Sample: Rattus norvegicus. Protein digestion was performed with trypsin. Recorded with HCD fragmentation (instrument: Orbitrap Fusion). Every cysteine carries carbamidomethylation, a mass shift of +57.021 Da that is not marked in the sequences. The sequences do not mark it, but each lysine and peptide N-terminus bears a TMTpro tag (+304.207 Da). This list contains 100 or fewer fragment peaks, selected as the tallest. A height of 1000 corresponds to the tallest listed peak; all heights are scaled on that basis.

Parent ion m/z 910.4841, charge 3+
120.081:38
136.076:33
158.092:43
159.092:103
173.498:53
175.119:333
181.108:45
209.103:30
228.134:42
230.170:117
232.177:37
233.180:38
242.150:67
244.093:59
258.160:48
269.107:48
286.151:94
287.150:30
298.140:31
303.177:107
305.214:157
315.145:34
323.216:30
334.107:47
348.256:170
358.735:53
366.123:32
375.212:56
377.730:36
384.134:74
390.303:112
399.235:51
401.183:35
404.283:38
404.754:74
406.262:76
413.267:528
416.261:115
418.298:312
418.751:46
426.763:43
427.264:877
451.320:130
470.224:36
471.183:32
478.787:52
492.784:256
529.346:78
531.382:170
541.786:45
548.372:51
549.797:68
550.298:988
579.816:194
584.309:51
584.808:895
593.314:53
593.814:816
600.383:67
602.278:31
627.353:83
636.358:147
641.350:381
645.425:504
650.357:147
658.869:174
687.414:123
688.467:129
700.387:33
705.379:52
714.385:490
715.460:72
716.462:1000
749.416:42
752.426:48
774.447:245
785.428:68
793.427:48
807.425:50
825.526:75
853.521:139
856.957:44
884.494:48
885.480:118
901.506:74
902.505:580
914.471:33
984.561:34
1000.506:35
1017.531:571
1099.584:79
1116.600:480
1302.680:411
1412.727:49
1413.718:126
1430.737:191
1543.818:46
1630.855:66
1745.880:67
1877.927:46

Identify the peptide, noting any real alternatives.
ILNAHMDSLQWVDQSSALLQR (99%)

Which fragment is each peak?
y1-NH3 at 158.092 | imm(W) at 159.092 | y1 at 175.119 | AH-CO internal at 181.108 | AH internal at 209.103 | LN internal at 228.134 | LQ internal at 242.150 | DQ internal at 244.093 | HM internal at 269.107 | y2-NH3 at 286.151 | QW-CO internal at 287.150 | y2 at 303.177 | whole tag at 305.214 | QW internal at 315.145 | MDS internal at 334.107 | HMD internal at 384.134 | a1 at 390.303 | y3-NH3 at 399.235 | WVD internal at 401.183 | y3 at 416.261 | b1 at 418.298 | b5-NH3²⁺ at 418.751 | b5²⁺ at 427.264 | b6²⁺ at 492.784 | y4 at 529.346 | b2 at 531.382 | b7-NH3²⁺ at 541.786 | y10-H2O²⁺ at 549.797 | b7²⁺ at 550.298 | b8-H2O²⁺ at 584.808 | b8²⁺ at 593.814 | y5 at 600.383 | b9-H2O²⁺ at 641.350 | b3 at 645.425 | b9²⁺ at 650.357 | y6 at 687.414 | a4 at 688.467 | b10-H2O²⁺ at 705.379 | b10²⁺ at 714.385 | b4 at 716.462 | y7 at 774.447 | b11²⁺ at 807.425 | a5 at 825.526 | b5 at 853.521 | b12²⁺ at 856.957 | y8-H2O at 884.494 | y8-NH3 at 885.480 | y8 at 902.505 | b13²⁺ at 914.471 | b6 at 984.561 | y9-NH3 at 1000.506 | y9 at 1017.531 | b7 at 1099.584 | y10 at 1116.600 | y11 at 1302.680 | y12-H2O at 1412.727 | y12-NH3 at 1413.718 | y12 at 1430.737 | y13 at 1543.818 | y14 at 1630.855 | y15 at 1745.880

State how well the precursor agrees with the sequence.
theoretical_mz=910.4837; error=+0.5 ppm.

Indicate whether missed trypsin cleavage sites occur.
No.

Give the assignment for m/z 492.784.
That peak, m/z 492.784, is b6²⁺: the first 6 residues (ILNAHM), charge 2+.

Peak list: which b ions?
b1, b2, b3, b4, b5, b6, b7, b8, b9, b10, b11, b12 and b13.